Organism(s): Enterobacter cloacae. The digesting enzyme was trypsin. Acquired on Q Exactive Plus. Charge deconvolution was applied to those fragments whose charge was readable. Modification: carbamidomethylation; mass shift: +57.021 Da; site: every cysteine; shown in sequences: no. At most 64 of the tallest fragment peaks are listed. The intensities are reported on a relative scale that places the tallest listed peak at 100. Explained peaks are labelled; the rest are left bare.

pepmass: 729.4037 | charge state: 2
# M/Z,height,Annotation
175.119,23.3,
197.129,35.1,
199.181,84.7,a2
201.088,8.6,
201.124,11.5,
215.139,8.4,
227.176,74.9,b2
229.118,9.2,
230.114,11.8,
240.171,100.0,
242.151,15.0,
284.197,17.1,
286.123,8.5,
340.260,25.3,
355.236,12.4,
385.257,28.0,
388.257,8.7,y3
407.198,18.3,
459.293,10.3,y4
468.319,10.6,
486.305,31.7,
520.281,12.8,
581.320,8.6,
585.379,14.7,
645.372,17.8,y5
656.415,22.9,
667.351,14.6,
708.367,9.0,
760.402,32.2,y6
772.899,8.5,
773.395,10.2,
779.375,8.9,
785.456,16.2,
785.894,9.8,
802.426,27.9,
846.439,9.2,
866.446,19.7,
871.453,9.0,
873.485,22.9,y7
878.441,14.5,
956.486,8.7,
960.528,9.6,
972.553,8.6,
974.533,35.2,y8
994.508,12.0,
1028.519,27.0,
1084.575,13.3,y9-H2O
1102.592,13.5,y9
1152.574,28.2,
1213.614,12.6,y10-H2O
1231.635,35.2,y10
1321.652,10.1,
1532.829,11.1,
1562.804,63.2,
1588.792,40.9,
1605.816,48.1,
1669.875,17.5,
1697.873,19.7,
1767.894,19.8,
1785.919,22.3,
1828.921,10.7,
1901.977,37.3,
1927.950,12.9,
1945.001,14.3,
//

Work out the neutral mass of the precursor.
That works out to 1456.793 Da: (m/z − 1.00728) × 2.

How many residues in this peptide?
12 amino acid residues.

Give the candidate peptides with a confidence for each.
- LLEQTLDWALQK: very high, 99%

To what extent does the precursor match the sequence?
Theory gives m/z 729.4036; the error is then +0.2 ppm.